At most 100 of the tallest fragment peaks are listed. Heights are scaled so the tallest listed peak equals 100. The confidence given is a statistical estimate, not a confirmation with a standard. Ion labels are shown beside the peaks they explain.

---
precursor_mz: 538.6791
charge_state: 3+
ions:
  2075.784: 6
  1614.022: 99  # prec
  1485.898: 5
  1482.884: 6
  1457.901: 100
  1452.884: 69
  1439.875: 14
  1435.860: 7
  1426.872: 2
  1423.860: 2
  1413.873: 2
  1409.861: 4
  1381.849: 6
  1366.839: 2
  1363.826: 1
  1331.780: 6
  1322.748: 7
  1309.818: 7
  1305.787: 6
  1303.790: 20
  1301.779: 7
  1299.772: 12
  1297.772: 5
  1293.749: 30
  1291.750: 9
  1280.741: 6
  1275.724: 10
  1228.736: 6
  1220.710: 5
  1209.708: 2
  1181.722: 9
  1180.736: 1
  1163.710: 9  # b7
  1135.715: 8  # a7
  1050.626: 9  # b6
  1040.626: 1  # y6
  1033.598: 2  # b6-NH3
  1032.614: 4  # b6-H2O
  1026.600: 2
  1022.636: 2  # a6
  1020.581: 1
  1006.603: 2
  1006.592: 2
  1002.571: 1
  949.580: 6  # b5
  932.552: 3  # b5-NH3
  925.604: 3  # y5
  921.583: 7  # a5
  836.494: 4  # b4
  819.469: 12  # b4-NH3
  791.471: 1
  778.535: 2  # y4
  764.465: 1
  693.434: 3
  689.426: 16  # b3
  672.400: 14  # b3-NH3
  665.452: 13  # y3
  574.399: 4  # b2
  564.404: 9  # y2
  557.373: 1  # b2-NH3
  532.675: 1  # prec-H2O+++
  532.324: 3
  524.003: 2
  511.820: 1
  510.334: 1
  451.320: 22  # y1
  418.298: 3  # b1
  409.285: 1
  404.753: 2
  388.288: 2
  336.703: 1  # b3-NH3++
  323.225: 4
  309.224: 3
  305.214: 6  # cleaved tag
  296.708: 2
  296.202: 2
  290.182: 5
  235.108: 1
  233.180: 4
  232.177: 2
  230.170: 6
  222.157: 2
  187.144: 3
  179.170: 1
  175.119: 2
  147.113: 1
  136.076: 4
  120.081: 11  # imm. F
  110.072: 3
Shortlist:
#1 (tmtpro)-LRDFITLK(tmtpro): near certain
Mods: a TMTpro tag on the N-terminus and a TMTpro tag on K8; Elemental formula: C63[13C]14H130N14[15N]4O18; Calculated monoisotopic mass: 1613.0162 Da; Cleavages seen: 7 of 7; Source protein: Ankyrin repeat domain-containing protein 13D (ANKRD13D, A0A9F3QTE8); Species: Python bivittatus; Order not fixed by the main ion series: none

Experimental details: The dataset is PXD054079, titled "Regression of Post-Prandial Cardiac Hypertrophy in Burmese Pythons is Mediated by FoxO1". The biological material was derived from Python bivittatus. Recorded for this sample: material: heart ventricle tissue; mixed: pooled feeding timepoints (TMT multiplex). Digestion protease: trypsin. The data come from Q Exactive HF-X. Fragment m/z values are singly charged equivalents where a charge could be assigned, and as recorded otherwise.